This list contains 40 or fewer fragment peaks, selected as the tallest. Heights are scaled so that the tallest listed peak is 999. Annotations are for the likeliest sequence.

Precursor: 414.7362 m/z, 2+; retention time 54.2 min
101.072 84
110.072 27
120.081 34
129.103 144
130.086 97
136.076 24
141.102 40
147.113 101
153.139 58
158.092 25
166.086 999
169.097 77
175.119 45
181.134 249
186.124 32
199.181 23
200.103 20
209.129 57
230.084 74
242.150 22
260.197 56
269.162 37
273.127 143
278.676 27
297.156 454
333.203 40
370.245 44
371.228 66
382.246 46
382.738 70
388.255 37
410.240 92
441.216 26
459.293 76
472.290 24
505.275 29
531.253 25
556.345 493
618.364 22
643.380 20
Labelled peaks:
- y(1) +K, 147.113
- y(2) +L, 260.197
- y(3) +Q, 388.255
- y(4) +A, 459.293
- y(5) +P, 556.345
- y(5)(2+), 278.676
- b(2) +(+26.02)-VM(+15.99), 273.127
- b(4) +PA, 441.216
- y(1)-H2O, 129.103
- y(1)-NH3, 130.086
- y(3)-H2O, 370.245
- y(3)-NH3, 371.228
- b(2)-CH4SO, 209.129
- b(5)-CH4SO, 505.275
- b(6)-CH4SO, 618.364
- precursor-CH4SO(2+), 382.738
- internal PAQ, 297.156
- internal PAQL, 410.240
- imm Q, 101.072
Match: (+26.02)-VM(+15.99)PAQLK
Probability: 90%
Mods: an acetaldehyde adduct on the N-terminus and oxidation on M2 | Monoisotopic mass: 827.4575 Da | Explained intensity: 52% | Measured neutral mass: 827.458 Da | Stretches of unproven order: V1-M2

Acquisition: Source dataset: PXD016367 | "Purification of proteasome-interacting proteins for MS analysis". Sample organism: Homo sapiens. For digestion, trypsin was used. Spectra were acquired by HCD fragmentation; the instrument was Q Exactive.